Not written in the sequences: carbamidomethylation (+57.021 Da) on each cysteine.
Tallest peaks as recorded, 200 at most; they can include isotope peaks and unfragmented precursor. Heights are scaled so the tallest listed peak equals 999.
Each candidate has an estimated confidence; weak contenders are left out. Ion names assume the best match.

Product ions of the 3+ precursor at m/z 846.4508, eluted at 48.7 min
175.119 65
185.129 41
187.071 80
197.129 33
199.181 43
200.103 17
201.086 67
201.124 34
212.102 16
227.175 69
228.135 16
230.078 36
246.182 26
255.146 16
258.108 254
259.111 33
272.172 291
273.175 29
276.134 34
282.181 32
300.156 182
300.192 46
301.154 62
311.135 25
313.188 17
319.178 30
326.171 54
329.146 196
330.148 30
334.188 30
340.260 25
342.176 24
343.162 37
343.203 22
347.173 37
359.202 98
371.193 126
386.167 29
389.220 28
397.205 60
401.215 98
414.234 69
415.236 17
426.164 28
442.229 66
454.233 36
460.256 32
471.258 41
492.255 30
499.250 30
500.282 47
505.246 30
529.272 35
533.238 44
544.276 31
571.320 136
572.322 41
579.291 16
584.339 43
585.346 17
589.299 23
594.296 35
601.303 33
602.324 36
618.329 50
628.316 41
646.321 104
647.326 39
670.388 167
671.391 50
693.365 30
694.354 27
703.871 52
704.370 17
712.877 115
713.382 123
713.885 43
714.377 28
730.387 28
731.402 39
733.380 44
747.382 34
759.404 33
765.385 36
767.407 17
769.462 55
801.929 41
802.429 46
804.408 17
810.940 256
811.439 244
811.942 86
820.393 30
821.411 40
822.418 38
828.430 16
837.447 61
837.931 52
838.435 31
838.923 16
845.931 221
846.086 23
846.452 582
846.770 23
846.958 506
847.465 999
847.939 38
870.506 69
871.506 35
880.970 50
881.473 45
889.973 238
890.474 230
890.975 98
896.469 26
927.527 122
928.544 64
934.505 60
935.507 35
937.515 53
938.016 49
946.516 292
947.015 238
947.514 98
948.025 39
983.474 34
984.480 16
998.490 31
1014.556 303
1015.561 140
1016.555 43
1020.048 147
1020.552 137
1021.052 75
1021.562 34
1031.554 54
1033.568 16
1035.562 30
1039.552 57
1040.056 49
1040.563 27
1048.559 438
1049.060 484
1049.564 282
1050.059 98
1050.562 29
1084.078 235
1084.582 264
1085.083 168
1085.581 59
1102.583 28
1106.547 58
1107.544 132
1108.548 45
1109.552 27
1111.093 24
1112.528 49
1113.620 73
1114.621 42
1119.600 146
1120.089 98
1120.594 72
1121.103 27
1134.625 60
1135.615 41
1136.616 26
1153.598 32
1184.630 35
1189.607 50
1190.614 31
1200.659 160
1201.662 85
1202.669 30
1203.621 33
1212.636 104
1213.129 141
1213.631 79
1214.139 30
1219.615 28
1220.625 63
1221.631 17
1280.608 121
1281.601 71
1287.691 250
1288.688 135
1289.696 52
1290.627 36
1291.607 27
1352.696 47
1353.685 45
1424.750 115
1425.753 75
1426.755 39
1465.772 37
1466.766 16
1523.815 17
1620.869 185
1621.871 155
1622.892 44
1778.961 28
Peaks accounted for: 175.119 y1 | 272.172 y2 | 401.215 y3 | 500.282 y4 | 571.320 y5 | 670.388 y6 | 769.462 y7 | 870.506 y8 | 927.527 y9 | 1014.556 y10 | 1113.620 y11 | 1200.659 y12 | 1287.691 y13 | 1424.750 y14 | 712.877 y14^2 | 1620.869 y16 | 810.940 y16^2 | 889.973 y18^2 | 946.516 y19^2 | 1020.048 y20^2 | 1048.559 y21^2 | 1084.078 y22^2 | 1119.600 y23^2 | 1212.636 y25^2 | 300.156 b3 | 371.193 b4 | 442.229 b5 | 499.250 b6 | 646.321 b7 | 759.404 b8 | 255.146 y2-NH3 | 801.929 y16-H2O^2 | 802.429 y16-NH3^2 | 837.447 y17-H2O^2 | 880.970 y18-H2O^2 | 937.515 y19-H2O^2 | 1039.552 y21-H2O^2 | 1111.093 y23-NH3^2 | 1203.621 y25-H2O^2 | 628.316 b7-H2O | 828.430 b9-H2O | 414.234 a5 | 471.258 a6 | 618.329 a7 | 846.452 parent^3 | 187.071 int GE | 197.129 int PV | 200.103 int AAG | 201.086 int EA | 201.124 int IS | 258.108 int GEA | 276.134 int AGF | 282.181 int TVV-H2O | 300.192 int TVV | 326.171 int VEP | 329.146 int GEAA | 334.188 int PVH | 347.173 int AAGF | 389.220 int AGFI | 397.205 int AVEP | 259.111 int GEA+i | 273.175 y2+i | 330.148 int GEAA+i | 415.236 a5+i | 572.322 y5+i | 647.326 b7+i | 671.391 y6+i | 713.382 y14^2+i | 713.885 y14^2+2i | 811.439 y16^2+i | 811.942 y16^2+2i | 871.506 y8+i | 881.473 y18-H2O^2+i | 890.474 y18^2+i | 890.975 y18^2+2i | 938.016 y19-H2O^2+i | 947.015 y19^2+i | 947.514 y19^2+2i | 1015.561 y10+i | 1020.552 y20^2+i | 1021.052 y20^2+2i | 1021.562 y20^2+3i | 1040.056 y21-H2O^2+i | 1040.563 y21-H2O^2+2i | 1049.060 y21^2+i | 1049.564 y21^2+2i | 1050.059 y21^2+3i | 1084.582 y22^2+i | 1085.083 y22^2+2i | 1085.581 y22^2+3i | 1114.621 y11+i | 1201.662 y12+i | 1202.669 y12+2i | 1213.129 y25^2+i | 1213.631 y25^2+2i | 1214.139 y25^2+3i | 1288.688 y13+i | 1289.696 y13+2i | 1425.753 y14+i | 1426.755 y14+2i | 1621.871 y16+i
Best candidate: IGEAAGFISAPVHSSVSGTVVAVEPR - confident
Mods: none | Molecular formula: C112H181N31O36 | Mass error: +0.8 ppm | Residues the ladder does not order: G2-E3, S9-A10, P11-V12

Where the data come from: Cleavage enzyme: trypsin.